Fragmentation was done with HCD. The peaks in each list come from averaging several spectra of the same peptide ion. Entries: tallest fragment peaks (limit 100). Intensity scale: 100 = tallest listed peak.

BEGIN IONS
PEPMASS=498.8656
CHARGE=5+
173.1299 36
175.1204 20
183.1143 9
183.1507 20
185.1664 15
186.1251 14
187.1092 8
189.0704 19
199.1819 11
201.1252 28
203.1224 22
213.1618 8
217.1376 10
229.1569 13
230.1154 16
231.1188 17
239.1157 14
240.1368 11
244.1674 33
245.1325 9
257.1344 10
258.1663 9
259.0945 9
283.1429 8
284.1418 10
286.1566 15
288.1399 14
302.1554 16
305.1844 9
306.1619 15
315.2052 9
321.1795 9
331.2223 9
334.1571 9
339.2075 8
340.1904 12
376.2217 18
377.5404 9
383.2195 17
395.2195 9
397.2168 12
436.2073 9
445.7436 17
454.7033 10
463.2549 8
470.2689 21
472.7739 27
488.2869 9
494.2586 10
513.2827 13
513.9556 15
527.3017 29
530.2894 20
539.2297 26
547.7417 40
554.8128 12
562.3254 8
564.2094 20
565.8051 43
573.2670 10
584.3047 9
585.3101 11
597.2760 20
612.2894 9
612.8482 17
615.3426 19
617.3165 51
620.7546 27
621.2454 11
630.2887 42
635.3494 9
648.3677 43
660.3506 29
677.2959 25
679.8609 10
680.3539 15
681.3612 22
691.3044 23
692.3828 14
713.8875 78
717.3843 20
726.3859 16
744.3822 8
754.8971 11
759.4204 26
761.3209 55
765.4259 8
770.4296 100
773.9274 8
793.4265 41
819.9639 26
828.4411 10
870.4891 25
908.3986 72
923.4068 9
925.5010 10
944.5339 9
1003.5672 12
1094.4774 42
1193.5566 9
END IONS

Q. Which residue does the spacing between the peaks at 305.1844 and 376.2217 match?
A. The match is alanine (A): gap 71.0373, residue mass 71.0371.

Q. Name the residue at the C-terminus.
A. K = lysine.

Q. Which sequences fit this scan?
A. TGDVIHGLPLEEVADGKVFHAGTK (very high, 99%)

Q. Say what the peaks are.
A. 305.18 -> y3, 376.22 -> y4, 377.54 -> y11³⁺, 397.22 -> b8²⁺, 445.74 -> b9²⁺, 472.77 -> y9²⁺, 513.28 -> y5, 530.29 -> y10²⁺, 565.81 -> y11²⁺, 615.34 -> y12²⁺, 660.35 -> y6, 679.86 -> y13²⁺, 680.35 -> y13²⁺+i, 744.38 -> y14²⁺, 759.42 -> y7, 765.43 -> a8, 793.43 -> b8, 870.49 -> y8-NH3, 925.50 -> y18-H2O²⁺, 944.53 -> y9, 1003.57 -> b10

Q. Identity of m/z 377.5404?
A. The peak at m/z 377.5404 is assigned to y11³⁺, which represents the last 11 residues (ADGKVFHAGTK), charge 3+.